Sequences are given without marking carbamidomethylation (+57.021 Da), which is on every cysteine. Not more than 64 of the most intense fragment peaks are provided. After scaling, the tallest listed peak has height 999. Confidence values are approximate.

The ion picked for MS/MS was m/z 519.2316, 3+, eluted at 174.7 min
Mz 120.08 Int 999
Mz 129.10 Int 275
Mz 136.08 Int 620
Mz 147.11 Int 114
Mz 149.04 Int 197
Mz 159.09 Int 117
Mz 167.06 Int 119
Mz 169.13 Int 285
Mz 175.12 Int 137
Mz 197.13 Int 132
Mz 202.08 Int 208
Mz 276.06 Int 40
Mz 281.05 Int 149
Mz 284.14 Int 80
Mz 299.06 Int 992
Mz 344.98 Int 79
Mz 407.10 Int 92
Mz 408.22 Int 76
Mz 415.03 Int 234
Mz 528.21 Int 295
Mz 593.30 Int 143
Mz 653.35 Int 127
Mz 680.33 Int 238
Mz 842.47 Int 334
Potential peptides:
- SNPWEDFSGQFNK 0.90
Formula: C70H94N18O23 | Monoisotopic mass: 1554.6739 Da | Error: -0.6 ppm | Explained intensity: 41% | Protein: 30S ribosomal protein S1 (rpsA, Q88M03) | Protein positions: 369-381 | Protein's organism: Pseudomonas putida | Neutral mass: 1554.673 Da | Order not fixed by the main ion series: S1-N2, P3-F7, G9-Q10, F11-N12
Peak annotations: y_1 = 147.11, y_3 = 408.22, y_5 = 593.30, y_6 = 680.33, b_2 = 202.08, y_1-H2O = 129.10, int PWED = 528.21, imm F = 120.08, imm W = 159.09

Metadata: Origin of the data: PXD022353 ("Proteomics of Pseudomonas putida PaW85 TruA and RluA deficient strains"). Origin (species): Pseudomonas putida KT2440. Conditions of this sample: strain: PaW85 (KT2440 isogenic); material: whole cells; genotype: wild type; medium: M9 glucose + casamino acids; time: mid-log phase. Protein cleavage by trypsin. The data come from LTQ Orbitrap XL.